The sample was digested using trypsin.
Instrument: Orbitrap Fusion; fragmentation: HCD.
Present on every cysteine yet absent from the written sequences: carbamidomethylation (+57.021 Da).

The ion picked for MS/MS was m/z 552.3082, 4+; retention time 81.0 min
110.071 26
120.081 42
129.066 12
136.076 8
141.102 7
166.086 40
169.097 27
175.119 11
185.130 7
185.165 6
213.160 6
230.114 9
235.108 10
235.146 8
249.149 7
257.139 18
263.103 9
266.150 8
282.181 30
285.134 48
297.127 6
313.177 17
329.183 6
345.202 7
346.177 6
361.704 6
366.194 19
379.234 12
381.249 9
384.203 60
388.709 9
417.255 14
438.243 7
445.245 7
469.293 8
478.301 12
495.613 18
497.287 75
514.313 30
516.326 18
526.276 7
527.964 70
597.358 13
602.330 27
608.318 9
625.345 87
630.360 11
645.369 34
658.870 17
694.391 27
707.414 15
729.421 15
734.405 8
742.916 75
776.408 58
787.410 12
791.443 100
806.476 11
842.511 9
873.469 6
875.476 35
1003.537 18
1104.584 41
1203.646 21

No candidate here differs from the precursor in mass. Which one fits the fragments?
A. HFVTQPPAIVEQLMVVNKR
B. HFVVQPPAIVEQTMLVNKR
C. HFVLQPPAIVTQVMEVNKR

It is C, HFVLQPPAIVTQVMEVNKR.

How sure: confident, 99%
Marked peaks: imm H (110.071); imm F (120.081); int PA-CO (141.102); int PA (169.097); y1 (175.119); int AI (185.130); int VL-CO (185.165); int VL (213.160); int TQ (230.114); b4^2 (249.149); a2 (257.139); int PPA (266.150); int PAI (282.181); b2 (285.134); b5^2 (313.177); int VTQ (329.183); b6^2 (361.704); b3-H2O (366.194); int PPAI (379.234); int PAIV (381.249); b3 (384.203); y6^2 (388.709); y3 (417.255); y7^2 (438.243); a4 (469.293); int PPAIV (478.301); y13^3 (495.613); b4 (497.287); y4 (516.326); y14^3 (527.964); y10^2 (602.330); b5-NH3 (608.318); b5 (625.345); y5 (645.369); y11^2 (658.870); y12^2 (694.391); y13-NH3^2 (734.405); y13^2 (742.916); y6 (776.408); y14^2 (791.443); b8-NH3 (873.469); y7 (875.476); y8 (1003.537); y9 (1104.584); y10 (1203.646)